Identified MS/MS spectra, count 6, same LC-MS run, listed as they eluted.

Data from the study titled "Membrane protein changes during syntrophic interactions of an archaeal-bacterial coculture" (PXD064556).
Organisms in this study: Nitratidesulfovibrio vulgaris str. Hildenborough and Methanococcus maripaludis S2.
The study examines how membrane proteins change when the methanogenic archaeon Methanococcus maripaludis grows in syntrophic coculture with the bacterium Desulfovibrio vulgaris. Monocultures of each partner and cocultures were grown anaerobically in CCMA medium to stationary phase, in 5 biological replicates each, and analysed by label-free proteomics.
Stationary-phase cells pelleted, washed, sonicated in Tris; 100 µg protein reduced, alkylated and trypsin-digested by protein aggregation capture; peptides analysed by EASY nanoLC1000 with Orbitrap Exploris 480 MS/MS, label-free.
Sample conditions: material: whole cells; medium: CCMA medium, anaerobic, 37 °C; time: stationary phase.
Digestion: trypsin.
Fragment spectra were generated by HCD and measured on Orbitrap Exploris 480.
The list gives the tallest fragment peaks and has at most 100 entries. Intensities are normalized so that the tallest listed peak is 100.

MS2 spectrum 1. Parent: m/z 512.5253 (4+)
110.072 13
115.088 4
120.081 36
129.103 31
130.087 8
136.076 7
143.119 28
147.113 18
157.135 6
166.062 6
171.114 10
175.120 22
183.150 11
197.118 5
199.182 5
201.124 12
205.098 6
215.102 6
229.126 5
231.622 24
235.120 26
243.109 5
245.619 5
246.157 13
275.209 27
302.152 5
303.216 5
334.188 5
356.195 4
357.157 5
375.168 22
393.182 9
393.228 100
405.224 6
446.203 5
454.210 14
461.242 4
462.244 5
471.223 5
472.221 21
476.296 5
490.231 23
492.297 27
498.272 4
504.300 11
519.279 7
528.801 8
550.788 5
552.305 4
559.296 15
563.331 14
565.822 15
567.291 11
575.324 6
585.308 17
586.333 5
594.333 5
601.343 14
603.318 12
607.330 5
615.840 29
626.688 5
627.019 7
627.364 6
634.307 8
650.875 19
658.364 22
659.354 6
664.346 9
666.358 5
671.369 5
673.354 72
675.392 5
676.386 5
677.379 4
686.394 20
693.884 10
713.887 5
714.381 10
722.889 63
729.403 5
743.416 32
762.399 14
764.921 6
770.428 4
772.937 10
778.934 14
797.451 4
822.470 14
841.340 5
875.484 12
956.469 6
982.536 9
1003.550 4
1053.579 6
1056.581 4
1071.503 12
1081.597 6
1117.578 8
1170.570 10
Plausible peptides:
* FGSTPIVDLNQLKDEDKK: 99%
Modified residues: none | Molecular formula: C90H147N23O31 | Calculated monoisotopic mass: 2046.0633 Da | Mass error: +4.3 ppm | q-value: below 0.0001 | Taxon: Methanococcus maripaludis
Matched peaks: {"673.354": "y(11)²⁺", "722.889": "y(12)²⁺", "120.081": "imm(F)", "129.103": "y(1)-H2O", "615.840": "y(10)²⁺", "275.209": "y(2)", "490.231": "b(5)", "375.168": "b(4)-H2O", "472.221": "b(5)-H2O", "147.113": "y(1)", "585.308": "b(6)-H2O", "559.296": "y(9)²⁺", "762.399": "y(6)", "603.318": "b(6)", "875.484": "y(7)", "714.381": "y(12)-NH3²⁺", "664.346": "y(11)-H2O²⁺", "393.182": "b(4)", "130.087": "y(1)-NH3", "634.307": "y(5)", "519.279": "y(4)", "575.324": "a(6)", "205.098": "b(2)", "713.887": "y(12)-H2O²⁺", "471.223": "internal DLNQ", "607.330": "y(10)-NH3²⁺", "550.788": "y(9)-NH3²⁺", "1003.550": "y(8)", "770.428": "y(13)-H2O²⁺", "356.195": "internal LNQ", "552.305": "y(14)³⁺"}
Probably co-isolated: GLPHVTITRPVEANAVFAR (4+), giving b(2) 171.114, y(1) 175.120, y(2) 246.157, y(3) 393.228, b(4) 405.224, y(4) 492.297, y(5) 563.331, y(6) 677.379

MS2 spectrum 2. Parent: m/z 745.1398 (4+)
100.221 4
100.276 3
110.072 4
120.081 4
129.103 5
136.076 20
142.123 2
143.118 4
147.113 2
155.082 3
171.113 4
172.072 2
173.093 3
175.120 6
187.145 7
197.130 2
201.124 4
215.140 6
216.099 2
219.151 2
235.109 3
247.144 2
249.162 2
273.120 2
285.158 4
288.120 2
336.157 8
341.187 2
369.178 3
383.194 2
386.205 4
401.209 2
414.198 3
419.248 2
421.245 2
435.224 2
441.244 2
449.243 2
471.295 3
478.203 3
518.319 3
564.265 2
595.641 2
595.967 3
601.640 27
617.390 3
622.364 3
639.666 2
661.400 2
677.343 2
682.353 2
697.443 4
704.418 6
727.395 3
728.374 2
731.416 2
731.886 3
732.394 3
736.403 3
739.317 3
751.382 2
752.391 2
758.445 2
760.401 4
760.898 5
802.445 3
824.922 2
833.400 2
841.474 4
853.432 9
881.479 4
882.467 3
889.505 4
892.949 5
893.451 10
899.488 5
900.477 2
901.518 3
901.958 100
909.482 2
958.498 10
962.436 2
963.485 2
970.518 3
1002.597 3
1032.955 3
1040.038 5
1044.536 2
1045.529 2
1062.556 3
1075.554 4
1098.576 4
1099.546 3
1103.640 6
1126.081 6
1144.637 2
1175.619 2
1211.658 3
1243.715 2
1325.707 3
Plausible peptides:
* LTNGLEVTAYIPGEGHNLQEHSVVMIR: 99%
Modified residues: none | Molecular formula: C130H209N37O41S | Calculated monoisotopic mass: 2976.5127 Da | Mass error: +5.8 ppm | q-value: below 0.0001 | Taxon: Nitratidesulfovibrio vulgaris
Matched peaks: {"901.958": "y(16)²⁺", "601.640": "y(16)³⁺", "136.076": "imm(Y)", "893.451": "y(16)-NH3²⁺", "958.498": "y(17)²⁺", "853.432": "y(15)²⁺", "336.157": "internal TAY", "187.145": "a(2)", "215.140": "b(2)", "704.418": "y(6)", "175.120": "y(1)", "1126.081": "y(20)²⁺", "892.949": "y(16)-H2O²⁺", "1040.038": "y(18)²⁺", "760.898": "y(13)²⁺ M+1", "899.488": "b(9)", "760.401": "y(13)²⁺", "143.118": "internal GL-CO", "110.072": "imm(H)", "201.124": "internal VT", "1075.554": "y(19)²⁺", "386.205": "b(4)", "285.158": "internal NGL", "881.479": "b(9)-H2O", "1098.576": "y(9)", "171.113": "internal GL", "841.474": "y(7)", "1062.556": "b(10)", "970.518": "y(8)", "518.319": "y(4)", "727.395": "b(7)", "731.886": "y(12)²⁺", "173.093": "internal TA", "882.467": "b(9)-NH3", "369.178": "b(4)-NH3", "1211.658": "y(10)", "1325.707": "y(11)", "617.390": "y(5)", "155.082": "internal PG", "414.198": "internal NGLE", "235.109": "internal AY", "172.072": "internal NG", "421.245": "y(7)²⁺", "419.248": "y(3)", "449.243": "internal TAYI", "273.120": "internal TNG", "435.224": "internal VTAY", "1045.529": "b(10)-NH3", "1044.536": "b(10)-H2O", "1175.619": "b(11)", "197.130": "b(2)-H2O", "216.099": "internal TN", "824.922": "y(14)²⁺", "751.382": "y(13)-H2O²⁺"}

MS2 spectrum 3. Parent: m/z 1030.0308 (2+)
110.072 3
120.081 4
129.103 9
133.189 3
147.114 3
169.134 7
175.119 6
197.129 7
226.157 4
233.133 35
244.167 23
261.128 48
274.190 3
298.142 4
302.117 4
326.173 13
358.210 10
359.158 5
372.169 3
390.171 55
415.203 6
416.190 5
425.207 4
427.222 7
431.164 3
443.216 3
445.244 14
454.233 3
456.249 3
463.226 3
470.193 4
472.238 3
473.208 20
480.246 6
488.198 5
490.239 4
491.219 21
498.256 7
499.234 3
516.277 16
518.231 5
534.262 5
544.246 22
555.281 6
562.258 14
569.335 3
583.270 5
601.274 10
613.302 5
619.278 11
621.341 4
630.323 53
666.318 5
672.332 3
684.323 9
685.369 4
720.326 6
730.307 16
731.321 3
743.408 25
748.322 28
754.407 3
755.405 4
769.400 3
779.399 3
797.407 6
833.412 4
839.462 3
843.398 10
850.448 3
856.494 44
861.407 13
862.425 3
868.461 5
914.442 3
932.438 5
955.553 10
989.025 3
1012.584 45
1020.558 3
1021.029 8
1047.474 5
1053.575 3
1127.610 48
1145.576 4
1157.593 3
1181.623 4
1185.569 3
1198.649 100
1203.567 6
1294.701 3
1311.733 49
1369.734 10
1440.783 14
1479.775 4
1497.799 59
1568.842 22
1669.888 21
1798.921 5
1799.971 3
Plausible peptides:
* M(ox)LETAGEIADGVLINASNPK: 99%
Modified residues: oxidation on M1 | Molecular formula: C87H147N23O32S | Calculated monoisotopic mass: 2058.0303 Da | Mass error: +8.1 ppm | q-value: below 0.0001 | Taxon: Methanococcus maripaludis
Matched peaks: {"1198.649": "y(12)", "1497.799": "y(15)", "390.171": "b(3)", "630.323": "y(6)", "1311.733": "y(13)", "261.128": "b(2)", "1127.610": "y(11)", "1012.584": "y(10)", "856.494": "y(8)", "233.133": "a(2)", "748.322": "b(7)", "743.408": "y(7)", "244.167": "y(2)", "1568.842": "y(16)", "544.246": "b(5)-H2O", "1669.888": "y(17)", "491.219": "b(4)", "473.208": "b(4)-H2O", "730.307": "b(7)-H2O", "516.277": "y(5)", "562.258": "b(5)", "1440.783": "y(14)", "445.244": "y(4)", "861.407": "b(8)", "326.173": "b(3)-CH4SO", "619.278": "b(6)", "358.210": "y(3)", "843.398": "b(8)-H2O", "955.553": "y(9)", "129.103": "y(1)-H2O", "684.323": "b(7)-CH4SO", "1021.029": "parent-H2O²⁺", "197.129": "b(2)-CH4SO", "427.222": "b(4)-CH4SO", "498.256": "b(5)-CH4SO", "720.326": "a(7)", "1203.567": "b(12)", "797.407": "b(8)-CH4SO", "555.281": "b(6)-CH4SO", "1798.921": "y(18)", "534.262": "a(5)", "613.302": "y(6)-NH3", "932.438": "b(9)", "1047.474": "b(10)", "359.158": "internal ETAG", "1479.775": "y(15)-H2O", "833.412": "a(8)", "1181.623": "y(12)-NH3", "226.157": "y(2)-H2O", "147.114": "y(1)", "839.462": "y(8)-NH3", "1294.701": "y(13)-NH3", "914.442": "b(9)-H2O", "463.226": "a(4)"}

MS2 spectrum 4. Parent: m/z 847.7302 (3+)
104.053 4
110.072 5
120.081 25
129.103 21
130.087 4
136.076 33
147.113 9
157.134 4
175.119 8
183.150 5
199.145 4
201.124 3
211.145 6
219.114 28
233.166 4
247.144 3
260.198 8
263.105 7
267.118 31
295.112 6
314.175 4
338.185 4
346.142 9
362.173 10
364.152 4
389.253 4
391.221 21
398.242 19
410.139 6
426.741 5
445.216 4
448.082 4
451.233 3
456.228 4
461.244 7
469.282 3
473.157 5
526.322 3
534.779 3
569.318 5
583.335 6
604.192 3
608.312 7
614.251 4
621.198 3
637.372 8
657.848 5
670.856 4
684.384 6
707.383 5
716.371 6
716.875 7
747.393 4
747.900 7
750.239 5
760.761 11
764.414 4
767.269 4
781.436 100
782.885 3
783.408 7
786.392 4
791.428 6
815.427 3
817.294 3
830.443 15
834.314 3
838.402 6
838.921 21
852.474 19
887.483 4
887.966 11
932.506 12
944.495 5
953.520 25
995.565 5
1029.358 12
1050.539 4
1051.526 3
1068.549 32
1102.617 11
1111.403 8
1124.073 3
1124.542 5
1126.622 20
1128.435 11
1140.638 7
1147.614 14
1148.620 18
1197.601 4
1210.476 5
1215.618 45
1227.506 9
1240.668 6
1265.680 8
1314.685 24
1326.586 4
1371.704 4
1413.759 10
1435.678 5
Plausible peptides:
* YMDNNEFDVVVFDTAPTGHTLR: 99%
Modified residues: none | Molecular formula: C112H165N29O37S | Calculated monoisotopic mass: 2540.1642 Da | Mass error: +1.8 ppm | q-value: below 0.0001 | Taxon: Methanococcus maripaludis
Matched peaks: {"781.436": "y(7)", "1215.618": "y(11)", "136.076": "imm(Y)", "1068.549": "y(10)", "267.118": "a(2)", "953.520": "y(9)", "120.081": "imm(F)", "1314.685": "y(12)", "391.221": "y(7)²⁺", "852.474": "y(8)", "1029.358": "b(8)", "1128.435": "b(9)", "887.966": "y(16)²⁺", "362.173": "internal FDV", "1413.759": "y(13)", "346.142": "internal FDT-H2O", "1227.506": "b(10)", "1111.403": "b(9)-NH3", "175.119": "y(1)", "263.105": "internal FD", "608.312": "y(11)²⁺", "461.244": "internal FDVV", "684.384": "y(6)", "295.112": "b(2)", "410.139": "b(3)", "583.335": "y(5)", "110.072": "imm(H)", "750.239": "b(6)-NH3", "1210.476": "b(10)-NH3", "707.383": "y(13)²⁺", "426.741": "y(8)²⁺", "657.848": "y(12)²⁺", "767.269": "b(6)", "1197.601": "y(11)-H2O", "389.253": "y(3)", "1050.539": "y(10)-H2O", "764.414": "y(7)-NH3", "199.145": "internal VV", "364.152": "internal FDT", "1326.586": "b(11)", "314.175": "internal DVV", "104.053": "imm(M)", "621.198": "b(5)-NH3", "247.144": "internal VF", "534.779": "y(10)²⁺", "1051.526": "y(10)-NH3"}

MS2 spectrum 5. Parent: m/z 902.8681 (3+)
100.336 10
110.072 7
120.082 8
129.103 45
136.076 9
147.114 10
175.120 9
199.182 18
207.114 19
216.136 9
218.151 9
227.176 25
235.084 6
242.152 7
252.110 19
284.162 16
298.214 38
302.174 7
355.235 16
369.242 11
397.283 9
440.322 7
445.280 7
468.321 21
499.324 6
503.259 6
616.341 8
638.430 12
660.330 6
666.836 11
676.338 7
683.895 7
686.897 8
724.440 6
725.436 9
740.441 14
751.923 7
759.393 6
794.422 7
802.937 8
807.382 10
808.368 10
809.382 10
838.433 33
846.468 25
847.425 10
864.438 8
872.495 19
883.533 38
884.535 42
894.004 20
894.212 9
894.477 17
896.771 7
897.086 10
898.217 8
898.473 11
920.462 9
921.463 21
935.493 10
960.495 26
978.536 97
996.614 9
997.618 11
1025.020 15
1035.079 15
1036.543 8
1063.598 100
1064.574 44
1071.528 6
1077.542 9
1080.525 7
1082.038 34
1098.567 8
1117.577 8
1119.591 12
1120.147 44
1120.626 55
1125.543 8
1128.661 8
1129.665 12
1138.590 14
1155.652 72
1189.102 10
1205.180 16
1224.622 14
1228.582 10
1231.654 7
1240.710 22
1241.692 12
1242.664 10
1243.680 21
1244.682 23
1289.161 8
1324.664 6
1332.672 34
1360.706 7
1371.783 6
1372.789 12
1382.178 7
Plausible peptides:
* LLAVALGLPDQIAHRQPFPGPGLAVR: 90%
Modified residues: none | Molecular formula: C125H204N36O31 | Calculated monoisotopic mass: 2705.5493 Da | Mass error: +12.2 ppm | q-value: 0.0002 | Taxon: Methanococcus maripaludis
Matched peaks: {"1063.598": "y(20)²⁺", "978.536": "y(18)²⁺", "1155.652": "y(22)²⁺", "298.214": "b(3)", "227.176": "b(2)", "1240.710": "y(24)²⁺", "468.321": "b(5)", "872.495": "y(16)²⁺", "199.182": "a(2)", "1205.180": "y(23)²⁺", "355.235": "internal LAVA", "1035.079": "y(19)²⁺", "638.430": "b(7)", "397.283": "b(4)", "175.120": "y(1)", "120.082": "imm(F)", "751.923": "y(14)²⁺", "242.152": "internal AVA", "110.072": "imm(H)", "440.322": "a(5)"}
Probably co-isolated: ISTMKDMLPVLEQVAK (2+), giving y(1) 147.114, y(2) 218.151, b(3) 302.174, y(4) 445.280, b(6) 676.338, b(7) 807.382, y(8) 883.533, b(8) 920.462, y(9) 996.614

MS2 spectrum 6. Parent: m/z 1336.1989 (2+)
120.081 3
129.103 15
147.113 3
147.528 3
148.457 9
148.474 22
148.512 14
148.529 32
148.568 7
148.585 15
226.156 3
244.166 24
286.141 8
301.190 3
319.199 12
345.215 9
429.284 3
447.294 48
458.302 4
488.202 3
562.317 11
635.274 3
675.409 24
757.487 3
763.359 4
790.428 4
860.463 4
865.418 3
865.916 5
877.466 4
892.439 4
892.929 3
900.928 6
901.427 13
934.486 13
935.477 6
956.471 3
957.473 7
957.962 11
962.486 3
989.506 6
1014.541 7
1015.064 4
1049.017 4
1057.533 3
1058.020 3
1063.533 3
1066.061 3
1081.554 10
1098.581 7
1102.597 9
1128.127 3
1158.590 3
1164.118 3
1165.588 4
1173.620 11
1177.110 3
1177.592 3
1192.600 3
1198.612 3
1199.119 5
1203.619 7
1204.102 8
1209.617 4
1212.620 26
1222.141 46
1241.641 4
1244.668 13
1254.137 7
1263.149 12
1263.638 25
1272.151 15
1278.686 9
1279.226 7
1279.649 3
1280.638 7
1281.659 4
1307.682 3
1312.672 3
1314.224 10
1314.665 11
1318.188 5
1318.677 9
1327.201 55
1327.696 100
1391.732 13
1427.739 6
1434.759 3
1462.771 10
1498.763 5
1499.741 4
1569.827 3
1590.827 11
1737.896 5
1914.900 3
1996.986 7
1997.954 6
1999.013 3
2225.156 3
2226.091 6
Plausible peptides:
* LDLAQYRELAAFAQFGSDLDKATK: 99%
Modified residues: none | Molecular formula: C120H187N31O38 | Calculated monoisotopic mass: 2670.3653 Da | Mass error: +6.7 ppm | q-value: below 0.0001 | Taxon: Nitratidesulfovibrio vulgaris
Matched peaks: {"1327.696": "parent-NH3²⁺", "1327.201": "parent-H2O²⁺", "447.294": "y(4)", "1222.141": "y(22)²⁺", "1212.620": "b(22)²⁺", "1263.638": "y(12)-NH3", "675.409": "y(6)", "129.103": "y(1)-H2O", "1391.732": "b(12)", "934.486": "y(9)", "1244.668": "b(11)", "319.199": "y(3)", "1263.149": "b(23)²⁺", "1173.620": "b(10)", "562.317": "y(5)", "1590.827": "b(14)", "1462.771": "b(13)", "1081.554": "y(10)", "1102.597": "b(9)", "1204.102": "b(22)-NH3²⁺", "1280.638": "y(12)", "1254.137": "b(23)-H2O²⁺", "1203.619": "b(22)-H2O²⁺", "1996.986": "b(18)", "989.506": "b(8)", "1427.739": "y(13)", "1737.896": "b(15)", "1498.763": "y(14)", "1209.617": "y(11)", "790.428": "y(7)", "1165.588": "y(21)²⁺", "877.466": "y(8)", "860.463": "b(7)", "120.081": "imm(F)", "1057.533": "y(19)-NH3²⁺", "147.113": "y(1)", "429.284": "y(4)-H2O", "301.190": "y(3)-H2O", "1192.600": "y(11)-NH3", "1177.110": "b(21)²⁺", "1066.061": "y(19)²⁺", "1279.649": "y(23)²⁺", "1063.533": "y(10)-H2O"}
Probably co-isolated: DVAMPEGVRPATNENFAILSVLTPK (2+), giving y(2) 244.166, b(3) 286.141, y(3) 345.215, y(4) 458.302, y(7) 757.487